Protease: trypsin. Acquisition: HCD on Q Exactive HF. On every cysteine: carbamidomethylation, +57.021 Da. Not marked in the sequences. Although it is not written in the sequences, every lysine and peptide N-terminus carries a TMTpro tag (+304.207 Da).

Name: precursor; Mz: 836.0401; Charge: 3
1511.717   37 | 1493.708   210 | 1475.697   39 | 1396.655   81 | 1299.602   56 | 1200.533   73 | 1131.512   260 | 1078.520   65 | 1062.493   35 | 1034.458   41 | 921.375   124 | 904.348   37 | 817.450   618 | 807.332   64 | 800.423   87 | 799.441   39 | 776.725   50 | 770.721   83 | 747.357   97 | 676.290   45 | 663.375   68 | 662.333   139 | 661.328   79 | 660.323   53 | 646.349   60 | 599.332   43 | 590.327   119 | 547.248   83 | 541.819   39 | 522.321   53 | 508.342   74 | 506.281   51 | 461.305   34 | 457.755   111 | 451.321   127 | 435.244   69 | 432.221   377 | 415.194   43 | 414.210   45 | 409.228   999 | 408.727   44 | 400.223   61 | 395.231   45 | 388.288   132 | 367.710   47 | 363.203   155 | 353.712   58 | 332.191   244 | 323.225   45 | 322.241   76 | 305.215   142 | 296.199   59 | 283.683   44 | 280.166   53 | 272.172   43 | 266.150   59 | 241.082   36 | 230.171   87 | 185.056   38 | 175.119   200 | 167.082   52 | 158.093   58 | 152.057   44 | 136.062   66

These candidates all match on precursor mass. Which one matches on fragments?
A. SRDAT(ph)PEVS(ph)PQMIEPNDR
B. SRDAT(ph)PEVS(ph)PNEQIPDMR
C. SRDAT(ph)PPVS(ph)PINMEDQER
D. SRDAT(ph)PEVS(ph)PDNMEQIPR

Candidate C, SRDAT(ph)PPVS(ph)PINMEDQER. Series b and y, matched ions: 4 for A, 4 for B, 11 for C and 5 for D.

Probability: 0.99
Fragment matches:
ion	m/z
y1-NH3	158.093
y1	175.119
cleaved tag	305.215
b3^2+	332.191
b4^2+	367.710
b5-H3PO4^2+	409.228
y3-H2O	414.210
y3-NH3	415.194
y3	432.221
b6-H3PO4^2+	457.755
b7-H3PO4^2+	506.281
y4	547.248
b3-NH3	646.349
b3	663.375
y5	676.290
y13-H3PO4^2+	747.357
y6	807.332
b5-H3PO4	817.450
y7-NH3	904.348
y7	921.375
y8	1034.458
y9	1131.512
y10-H3PO4	1200.533
y11-H3PO4	1299.602
y12-H3PO4	1396.655
y13-H3PO4	1493.708